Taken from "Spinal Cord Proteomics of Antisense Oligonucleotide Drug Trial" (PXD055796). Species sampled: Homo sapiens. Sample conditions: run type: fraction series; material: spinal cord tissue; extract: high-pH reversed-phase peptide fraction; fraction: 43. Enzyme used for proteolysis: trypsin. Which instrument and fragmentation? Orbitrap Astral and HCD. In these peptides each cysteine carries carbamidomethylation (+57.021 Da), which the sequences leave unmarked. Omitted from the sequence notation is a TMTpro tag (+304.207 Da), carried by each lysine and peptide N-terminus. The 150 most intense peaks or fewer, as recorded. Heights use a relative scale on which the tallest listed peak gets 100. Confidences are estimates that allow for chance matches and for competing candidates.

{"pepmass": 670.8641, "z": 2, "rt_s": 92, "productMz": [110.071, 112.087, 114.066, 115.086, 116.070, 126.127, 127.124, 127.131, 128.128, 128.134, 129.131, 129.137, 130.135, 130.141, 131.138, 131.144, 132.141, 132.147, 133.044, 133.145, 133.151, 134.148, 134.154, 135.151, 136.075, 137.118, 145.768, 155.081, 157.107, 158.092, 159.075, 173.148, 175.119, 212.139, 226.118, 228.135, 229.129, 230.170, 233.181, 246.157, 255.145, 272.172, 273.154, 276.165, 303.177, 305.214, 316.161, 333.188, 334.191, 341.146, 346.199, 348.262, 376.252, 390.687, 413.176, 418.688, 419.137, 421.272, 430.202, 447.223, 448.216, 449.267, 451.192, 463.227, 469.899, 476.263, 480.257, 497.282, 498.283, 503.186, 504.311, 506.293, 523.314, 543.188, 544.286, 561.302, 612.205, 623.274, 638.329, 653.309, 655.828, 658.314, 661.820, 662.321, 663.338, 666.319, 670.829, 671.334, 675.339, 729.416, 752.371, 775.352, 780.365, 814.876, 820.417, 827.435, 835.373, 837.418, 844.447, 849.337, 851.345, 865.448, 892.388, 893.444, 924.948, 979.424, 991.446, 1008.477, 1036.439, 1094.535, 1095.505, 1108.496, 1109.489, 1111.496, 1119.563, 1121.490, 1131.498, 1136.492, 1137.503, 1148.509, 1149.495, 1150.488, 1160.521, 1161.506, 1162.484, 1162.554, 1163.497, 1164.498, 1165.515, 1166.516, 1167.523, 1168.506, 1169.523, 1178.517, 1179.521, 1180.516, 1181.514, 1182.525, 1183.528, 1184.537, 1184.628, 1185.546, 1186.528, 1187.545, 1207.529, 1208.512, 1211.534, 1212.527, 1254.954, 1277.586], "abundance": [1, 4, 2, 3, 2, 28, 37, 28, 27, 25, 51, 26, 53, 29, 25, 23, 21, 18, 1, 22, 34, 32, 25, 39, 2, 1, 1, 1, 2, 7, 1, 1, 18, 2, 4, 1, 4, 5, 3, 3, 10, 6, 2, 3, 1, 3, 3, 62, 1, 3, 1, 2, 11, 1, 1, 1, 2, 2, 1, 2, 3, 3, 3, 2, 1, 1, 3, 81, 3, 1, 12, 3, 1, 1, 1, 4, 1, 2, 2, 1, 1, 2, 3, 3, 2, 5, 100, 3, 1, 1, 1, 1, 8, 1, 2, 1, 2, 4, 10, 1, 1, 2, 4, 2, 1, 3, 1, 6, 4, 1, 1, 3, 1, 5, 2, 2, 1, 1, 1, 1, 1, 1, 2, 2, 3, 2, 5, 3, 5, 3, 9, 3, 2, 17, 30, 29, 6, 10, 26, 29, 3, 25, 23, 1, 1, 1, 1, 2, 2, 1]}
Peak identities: y1 +R (175.119), y2 +P (272.172), y4 +PQ (497.282), y7 +PQD (837.418), b1 +A (376.252), b2 +Q (504.311), b4 +PQ (729.416), b5 +D (844.447), y1-H2O (157.107), y1-NH3 (158.092), y2-NH3 (255.145), y4-NH3 (480.257), int(PQD) (341.146), imm(R-NH3) (112.087), cleaved tag (305.214), reporter ion (126.127), reporter ion (127.124), reporter ion (127.131), reporter ion (128.128), reporter ion (128.134), reporter ion (129.131), reporter ion (129.137), reporter ion (130.135), reporter ion (130.141), reporter ion (131.138), reporter ion (131.144), reporter ion (132.141), reporter ion (132.147), reporter ion (133.145), reporter ion (133.151), reporter ion (134.148), reporter ion (134.154), reporter ion (135.151), y4 isotope (498.283)
Leading candidate: AQPQDPQPR (confidence 98%)
Calculated mass: 1339.7169 Da; Error: -2.4 ppm; Bonds covered: 6 of 8; Protein's organism: Homo sapiens; Observed mass: 1339.714 Da